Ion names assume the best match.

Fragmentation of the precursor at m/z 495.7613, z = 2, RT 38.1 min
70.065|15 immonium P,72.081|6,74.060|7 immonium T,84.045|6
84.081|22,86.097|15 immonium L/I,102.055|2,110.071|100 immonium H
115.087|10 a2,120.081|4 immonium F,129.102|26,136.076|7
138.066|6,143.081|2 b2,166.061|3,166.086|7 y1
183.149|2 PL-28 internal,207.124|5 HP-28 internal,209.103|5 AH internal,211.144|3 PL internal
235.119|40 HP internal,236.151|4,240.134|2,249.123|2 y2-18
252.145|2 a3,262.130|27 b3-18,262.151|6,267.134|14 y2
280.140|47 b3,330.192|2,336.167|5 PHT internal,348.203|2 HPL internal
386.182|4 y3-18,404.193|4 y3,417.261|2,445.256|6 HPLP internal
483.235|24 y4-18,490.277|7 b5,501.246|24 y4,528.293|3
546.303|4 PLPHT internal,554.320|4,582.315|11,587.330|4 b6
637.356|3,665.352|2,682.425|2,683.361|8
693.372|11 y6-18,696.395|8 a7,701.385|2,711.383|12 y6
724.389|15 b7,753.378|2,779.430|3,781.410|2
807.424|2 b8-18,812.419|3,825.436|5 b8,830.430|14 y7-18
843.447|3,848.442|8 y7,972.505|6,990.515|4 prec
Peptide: AAHPLPHTF
Estimated probability: 99%
Modified residues: none | Formula: C47H67N13O11 | Mass error: -0.3 ppm | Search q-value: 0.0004 | Protein's organism: Homo sapiens | Measured neutral mass: 989.508 Da | Residues whose order the peaks leave open: P4-L5

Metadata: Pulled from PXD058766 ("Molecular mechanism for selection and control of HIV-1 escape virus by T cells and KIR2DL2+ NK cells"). Organisms in this study: Homo sapiens and Human immunodeficiency virus 1. The sample: strain: CD4.221-C*12:02; material: B lymphoblastoid cells; treatment: HIV-1 NL4-3 PolV472A infection; genotype: virus Pol V472A mutant; time: 3 days post infection; extract: HLA class I peptides (W6/32 immunoprecipitation); fraction: even fraction pool. Protease: none. Run on Q Exactive HF.